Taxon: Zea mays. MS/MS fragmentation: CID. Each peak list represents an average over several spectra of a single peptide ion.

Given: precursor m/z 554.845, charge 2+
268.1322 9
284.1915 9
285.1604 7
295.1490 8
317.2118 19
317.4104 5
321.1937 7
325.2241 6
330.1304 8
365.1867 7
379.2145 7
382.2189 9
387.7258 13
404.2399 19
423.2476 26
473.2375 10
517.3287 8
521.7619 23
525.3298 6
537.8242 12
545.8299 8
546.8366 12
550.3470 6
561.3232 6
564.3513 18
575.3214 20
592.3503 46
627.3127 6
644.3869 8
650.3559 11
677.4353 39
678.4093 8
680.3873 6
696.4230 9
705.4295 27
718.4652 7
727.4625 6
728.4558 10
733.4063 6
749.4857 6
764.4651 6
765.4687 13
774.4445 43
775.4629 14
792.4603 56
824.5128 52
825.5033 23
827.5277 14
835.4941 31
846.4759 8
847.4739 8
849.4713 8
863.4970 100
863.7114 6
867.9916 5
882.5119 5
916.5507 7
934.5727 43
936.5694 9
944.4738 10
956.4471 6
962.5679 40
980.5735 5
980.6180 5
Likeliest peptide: QRPPLISAVK
Estimated probability: 0.99
Calculated monoisotopic mass: 1107.6764 Da
Share of listed intensity explained: 70%
Peak assignments: 317.2118 = y3 +AVK; 404.2399 = y4 +S; 517.3287 = y5 +I; 727.4625 = y7 +PL; 824.5128 = y8 +P; 980.6180 = y9 +R; 285.1604 = b2 +QR; 382.2189 = b3 +P; 592.3503 = b5 +PL; 705.4295 = b6 +I; 792.4603 = b7 +S; 863.4970 = b8 +A; 962.5679 = b9 +V; 268.1322 = b2-17; 365.1867 = b3-17; 575.3214 = b5-17; 774.4445 = b7-18; 387.7258 = b7-18^2; 846.4759 = b8-17; 423.2476 = b8-18^2; 564.3513 = a5; 677.4353 = a6; 764.4651 = a7; 835.4941 = a8; 934.5727 = a9; 545.8299 = prec-18^2; 825.5033 = y8 iso1; 847.4739 = b8-17 iso1